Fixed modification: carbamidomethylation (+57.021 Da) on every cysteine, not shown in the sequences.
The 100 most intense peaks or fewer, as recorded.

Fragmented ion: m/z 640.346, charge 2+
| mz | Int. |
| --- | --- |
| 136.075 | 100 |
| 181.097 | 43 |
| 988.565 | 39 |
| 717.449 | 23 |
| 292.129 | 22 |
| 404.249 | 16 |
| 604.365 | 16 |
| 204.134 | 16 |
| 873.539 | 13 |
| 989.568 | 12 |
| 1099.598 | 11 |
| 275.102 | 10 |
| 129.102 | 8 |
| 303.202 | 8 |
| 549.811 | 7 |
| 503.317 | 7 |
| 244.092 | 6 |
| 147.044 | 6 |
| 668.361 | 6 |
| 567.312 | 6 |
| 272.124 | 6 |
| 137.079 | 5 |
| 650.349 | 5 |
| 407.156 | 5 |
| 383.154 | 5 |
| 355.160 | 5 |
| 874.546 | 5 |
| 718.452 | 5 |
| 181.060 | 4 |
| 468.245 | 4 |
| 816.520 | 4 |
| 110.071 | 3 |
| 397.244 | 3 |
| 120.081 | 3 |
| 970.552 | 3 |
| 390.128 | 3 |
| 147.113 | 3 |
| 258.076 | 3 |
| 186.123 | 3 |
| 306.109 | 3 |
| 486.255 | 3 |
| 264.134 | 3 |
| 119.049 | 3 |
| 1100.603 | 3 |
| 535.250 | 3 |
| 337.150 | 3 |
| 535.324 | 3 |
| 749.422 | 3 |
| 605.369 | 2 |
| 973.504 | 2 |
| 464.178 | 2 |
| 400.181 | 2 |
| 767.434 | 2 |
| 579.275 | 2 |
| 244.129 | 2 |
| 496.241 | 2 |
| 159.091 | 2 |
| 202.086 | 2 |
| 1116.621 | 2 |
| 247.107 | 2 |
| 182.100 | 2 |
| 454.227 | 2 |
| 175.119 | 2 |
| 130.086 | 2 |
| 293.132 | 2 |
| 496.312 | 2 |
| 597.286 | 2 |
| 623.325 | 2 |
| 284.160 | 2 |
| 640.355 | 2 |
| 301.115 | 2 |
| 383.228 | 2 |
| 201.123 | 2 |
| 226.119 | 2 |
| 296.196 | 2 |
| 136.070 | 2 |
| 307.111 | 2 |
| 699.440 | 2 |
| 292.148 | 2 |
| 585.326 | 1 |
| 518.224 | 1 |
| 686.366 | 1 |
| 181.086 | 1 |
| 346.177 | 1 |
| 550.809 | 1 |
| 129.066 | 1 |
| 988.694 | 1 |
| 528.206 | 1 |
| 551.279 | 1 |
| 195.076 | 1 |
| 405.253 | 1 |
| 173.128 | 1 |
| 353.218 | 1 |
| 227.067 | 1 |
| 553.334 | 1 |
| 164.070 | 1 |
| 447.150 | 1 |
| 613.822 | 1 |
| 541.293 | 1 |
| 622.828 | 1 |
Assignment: YQDGVLTVTVGK, high, 99%
Modifications: none; Theoretical neutral mass: 1278.6820 Da; Intensity explained: 68%; Cleavages seen: 11 of 11; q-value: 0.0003; Measured neutral mass: 1278.677 Da; Order taken from the database: none
Marked peaks:
129.102 → y1-H2O+
130.086 → y1-NH3+
136.075 → imm. Y
137.079 → imm. Y iso1
147.113 → y1+
173.128 → int(TV-CO)
186.123 → y2-H2O+
201.123 → int(TV)
204.134 → y2+
244.092 → int(QD)
264.134 → a2+
272.124 → int(DGV)
275.102 → b2-NH3+
292.129 → b2+
293.132 → b2+ iso1
301.115 → int(QDG)
303.202 → y3+
390.128 → b3-NH3+
400.181 → int(QDGV)
404.249 → y4+
405.253 → y4+ iso1
407.156 → b3+
447.150 → b4-NH3+
464.178 → b4+
503.317 → y5+
549.811 → y11-H2O++
604.365 → y6+
605.369 → y6+ iso1
699.440 → y7-H2O+
717.449 → y7+
718.452 → y7+ iso1
816.520 → y8+
873.539 → y9+
874.546 → y9+ iso1
970.552 → y10-H2O+
988.565 → y10+
989.568 → y10+ iso1
1099.598 → y11-NH3+
1100.603 → y11-NH3+ iso1
1116.621 → y11+

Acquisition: Sample conditions: organism: Brassica napus; material: rapeseed protein isolate; extract: alkaline extraction, acid precipitation, soluble at pH 7.2, ultrafiltration 3 kDa. Enzyme used for proteolysis: trypsin. How were the spectra acquired? On Orbitrap Exploris 480, using HCD.